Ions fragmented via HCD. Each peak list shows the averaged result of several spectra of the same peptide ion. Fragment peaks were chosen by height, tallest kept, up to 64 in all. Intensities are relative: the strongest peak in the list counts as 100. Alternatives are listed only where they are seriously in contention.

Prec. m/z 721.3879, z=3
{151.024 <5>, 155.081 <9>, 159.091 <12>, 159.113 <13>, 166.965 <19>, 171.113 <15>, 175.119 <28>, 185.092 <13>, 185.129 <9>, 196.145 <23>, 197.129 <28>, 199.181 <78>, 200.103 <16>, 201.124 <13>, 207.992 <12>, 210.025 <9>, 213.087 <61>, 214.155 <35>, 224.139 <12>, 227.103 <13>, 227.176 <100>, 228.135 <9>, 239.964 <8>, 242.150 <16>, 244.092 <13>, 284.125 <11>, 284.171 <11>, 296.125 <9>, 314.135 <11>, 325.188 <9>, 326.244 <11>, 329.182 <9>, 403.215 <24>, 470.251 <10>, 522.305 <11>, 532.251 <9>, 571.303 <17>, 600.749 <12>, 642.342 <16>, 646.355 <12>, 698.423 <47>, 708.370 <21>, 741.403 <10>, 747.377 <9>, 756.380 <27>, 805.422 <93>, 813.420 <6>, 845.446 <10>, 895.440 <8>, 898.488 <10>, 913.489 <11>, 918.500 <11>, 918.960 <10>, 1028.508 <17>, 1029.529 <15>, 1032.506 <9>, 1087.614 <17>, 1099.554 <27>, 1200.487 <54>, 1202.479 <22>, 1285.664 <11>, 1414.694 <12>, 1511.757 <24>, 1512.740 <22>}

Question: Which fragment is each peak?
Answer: immonium W at 159.091 | a(2)+ at 199.181 | b(2)+ at 227.176 | y(2)+ at 284.171 | int(PES-H2O) at 296.125 | int(PES) at 314.135 | b(3)+ at 326.244 | y(3)+ at 470.251 | y(4)+ at 571.303 | y(5)+ at 642.342 | y(6)+ at 741.403 | y(14)-H2O++ at 747.377 | y(14)++ at 756.380 | y(8)+ at 913.489 | y(17)++ at 918.960 | y(9)+ at 1028.508 | y(9)+ isotope at 1029.529 | y(10)+ at 1099.554 | y(12)+ at 1285.664 | y(13)+ at 1414.694 | y(14)+ at 1511.757 | y(14)+ isotope at 1512.740

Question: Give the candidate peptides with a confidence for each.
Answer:
- ILVPDLPESVADATVATWHK [99%]